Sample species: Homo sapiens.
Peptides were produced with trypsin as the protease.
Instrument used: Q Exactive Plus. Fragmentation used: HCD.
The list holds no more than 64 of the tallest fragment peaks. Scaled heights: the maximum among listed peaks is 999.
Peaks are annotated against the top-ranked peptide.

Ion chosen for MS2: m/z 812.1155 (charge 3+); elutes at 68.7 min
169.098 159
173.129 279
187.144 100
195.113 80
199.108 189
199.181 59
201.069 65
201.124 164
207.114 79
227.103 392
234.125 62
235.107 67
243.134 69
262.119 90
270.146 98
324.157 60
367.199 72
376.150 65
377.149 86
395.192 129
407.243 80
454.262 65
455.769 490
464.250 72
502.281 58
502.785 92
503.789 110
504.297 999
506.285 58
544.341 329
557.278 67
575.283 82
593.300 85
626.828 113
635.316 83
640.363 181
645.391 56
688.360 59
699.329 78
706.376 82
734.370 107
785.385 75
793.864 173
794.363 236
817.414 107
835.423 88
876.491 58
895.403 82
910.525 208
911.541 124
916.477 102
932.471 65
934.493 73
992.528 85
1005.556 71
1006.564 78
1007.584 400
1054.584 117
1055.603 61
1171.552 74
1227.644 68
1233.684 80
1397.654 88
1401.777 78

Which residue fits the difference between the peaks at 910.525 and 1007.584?
Observed difference: 97.059. Matching residue: proline (P). Residue mass: 97.053.

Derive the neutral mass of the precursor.
2433.325 Da, where the mass equals 3 times (m/z − 1.00728).

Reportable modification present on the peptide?
Yes, record a SILAC label on K24.

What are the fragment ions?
{"y5": 544.341, "y6 +T": 645.391, "y8^2 +PA": 407.243, "y9 +P": 910.525, "y9^2": 455.769, "y10 +P": 1007.584, "y10^2": 504.297, "y12 +PE": 1233.684, "y14 +PA": 1401.777, "b2 +TV": 201.124, "b6": 593.300, "b7 +I": 706.376, "b8 +E": 835.423, "b9 +V": 934.493, "b3-18": 270.146, "b6-18": 575.283, "b8-18": 817.414, "b9-18": 916.477, "a2": 173.129, "int PA": 169.098, "int PP": 195.113, "int TP": 199.108, "int SF-28": 207.114, "int PE": 227.103, "int SF": 235.107, "int IE": 243.134, "int PEP": 324.157, "int PPAT": 367.199, "int PAPE": 395.192, "int PPPAT": 464.250}

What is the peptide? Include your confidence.
TVSFSAIEVVPAPEPPPATPPQAK(+4.03), 0.99

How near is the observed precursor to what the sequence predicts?
The computed m/z is 812.1104; the error is therefore +6.3 ppm.

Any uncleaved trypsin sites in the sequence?
It has none.

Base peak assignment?
The annotation at m/z 504.297 is y10^2, which stands for the last 10 residues (PPPATPPQAK), charge 2+.

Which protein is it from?
Histone-lysine N-methyltransferase SETD1A (SETD1A, O15047), residues 1167 to 1190.